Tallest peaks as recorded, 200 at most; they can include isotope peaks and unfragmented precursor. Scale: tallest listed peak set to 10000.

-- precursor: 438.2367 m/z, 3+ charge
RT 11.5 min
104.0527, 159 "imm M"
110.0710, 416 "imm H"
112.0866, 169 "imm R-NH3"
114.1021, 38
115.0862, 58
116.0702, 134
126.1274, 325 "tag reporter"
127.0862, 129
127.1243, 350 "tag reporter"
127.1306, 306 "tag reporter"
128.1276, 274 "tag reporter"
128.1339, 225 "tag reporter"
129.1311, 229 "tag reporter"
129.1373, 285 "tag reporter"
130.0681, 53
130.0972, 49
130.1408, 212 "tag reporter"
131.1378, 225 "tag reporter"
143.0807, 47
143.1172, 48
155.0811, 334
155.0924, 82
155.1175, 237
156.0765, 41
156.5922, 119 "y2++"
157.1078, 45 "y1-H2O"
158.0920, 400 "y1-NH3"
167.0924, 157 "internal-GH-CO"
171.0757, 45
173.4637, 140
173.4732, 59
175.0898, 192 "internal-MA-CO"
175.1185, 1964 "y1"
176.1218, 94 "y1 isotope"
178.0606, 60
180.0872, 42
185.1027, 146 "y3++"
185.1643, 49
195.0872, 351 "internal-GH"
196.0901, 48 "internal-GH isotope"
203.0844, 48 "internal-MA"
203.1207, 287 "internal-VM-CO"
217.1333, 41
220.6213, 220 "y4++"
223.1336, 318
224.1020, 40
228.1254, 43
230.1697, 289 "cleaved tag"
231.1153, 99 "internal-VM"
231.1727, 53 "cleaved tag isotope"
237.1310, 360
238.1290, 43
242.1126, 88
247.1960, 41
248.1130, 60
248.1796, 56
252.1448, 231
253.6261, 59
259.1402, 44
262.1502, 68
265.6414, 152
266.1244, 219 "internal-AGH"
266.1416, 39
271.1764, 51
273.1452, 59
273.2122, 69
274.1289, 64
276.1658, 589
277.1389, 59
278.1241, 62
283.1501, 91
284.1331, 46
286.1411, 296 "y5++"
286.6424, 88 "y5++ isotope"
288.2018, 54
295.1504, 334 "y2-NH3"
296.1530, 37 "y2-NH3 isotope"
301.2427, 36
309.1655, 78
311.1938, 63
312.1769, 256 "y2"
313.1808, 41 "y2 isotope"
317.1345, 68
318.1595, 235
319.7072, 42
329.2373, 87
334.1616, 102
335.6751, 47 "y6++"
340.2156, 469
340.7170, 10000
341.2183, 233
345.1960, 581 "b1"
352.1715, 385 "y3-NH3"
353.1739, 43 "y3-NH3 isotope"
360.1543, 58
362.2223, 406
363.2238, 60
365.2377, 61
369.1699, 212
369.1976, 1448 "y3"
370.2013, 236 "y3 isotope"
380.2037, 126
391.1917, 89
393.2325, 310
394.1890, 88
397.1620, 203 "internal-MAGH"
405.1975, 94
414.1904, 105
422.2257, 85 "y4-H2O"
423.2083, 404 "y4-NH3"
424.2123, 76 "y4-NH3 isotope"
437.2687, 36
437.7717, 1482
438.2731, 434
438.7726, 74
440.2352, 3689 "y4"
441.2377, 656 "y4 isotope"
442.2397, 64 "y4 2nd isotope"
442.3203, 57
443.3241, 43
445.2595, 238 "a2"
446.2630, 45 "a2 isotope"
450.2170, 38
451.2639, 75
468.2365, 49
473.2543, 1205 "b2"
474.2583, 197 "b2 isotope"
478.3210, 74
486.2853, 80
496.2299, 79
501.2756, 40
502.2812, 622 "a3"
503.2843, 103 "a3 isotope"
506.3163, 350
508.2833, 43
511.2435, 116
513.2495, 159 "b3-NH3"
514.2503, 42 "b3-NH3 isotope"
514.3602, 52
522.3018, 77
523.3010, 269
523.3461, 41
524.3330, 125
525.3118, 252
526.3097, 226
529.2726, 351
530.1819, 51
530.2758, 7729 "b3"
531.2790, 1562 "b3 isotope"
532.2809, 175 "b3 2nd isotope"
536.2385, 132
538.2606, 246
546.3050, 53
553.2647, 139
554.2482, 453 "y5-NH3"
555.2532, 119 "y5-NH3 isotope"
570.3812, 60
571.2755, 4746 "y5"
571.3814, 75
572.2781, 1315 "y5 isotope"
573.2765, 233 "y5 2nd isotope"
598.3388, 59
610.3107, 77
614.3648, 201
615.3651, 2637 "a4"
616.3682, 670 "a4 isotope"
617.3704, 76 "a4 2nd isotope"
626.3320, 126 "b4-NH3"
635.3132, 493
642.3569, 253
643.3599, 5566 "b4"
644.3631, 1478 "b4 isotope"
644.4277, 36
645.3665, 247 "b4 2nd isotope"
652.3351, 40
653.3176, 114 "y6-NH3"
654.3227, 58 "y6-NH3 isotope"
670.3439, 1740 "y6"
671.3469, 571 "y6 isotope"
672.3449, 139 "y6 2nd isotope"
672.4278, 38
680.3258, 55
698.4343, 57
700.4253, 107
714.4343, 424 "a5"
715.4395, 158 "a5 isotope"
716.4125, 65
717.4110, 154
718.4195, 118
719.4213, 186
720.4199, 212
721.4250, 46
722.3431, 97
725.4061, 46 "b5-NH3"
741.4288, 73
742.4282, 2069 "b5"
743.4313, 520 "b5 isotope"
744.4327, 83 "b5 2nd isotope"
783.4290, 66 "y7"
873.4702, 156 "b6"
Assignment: (+229.16)-DQGLVMAGHR
Reliability: 0.99
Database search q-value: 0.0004; Species: Chaetomium thermophilum; Measured neutral mass: 1311.688 Da

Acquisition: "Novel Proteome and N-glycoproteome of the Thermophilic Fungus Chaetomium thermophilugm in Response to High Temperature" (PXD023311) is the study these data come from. Sample origin: Thermochaetoides thermophila. Sample details: strain: CGMCC 3.17990; material: mycelium; medium: CCM medium; time: 3 days growth; temperature: 30, 50 and 55 °C mixed in one TMT set; fraction: 2. Protease used: trypsin. Instrument and fragmentation method: Q Exactive Plus, HCD.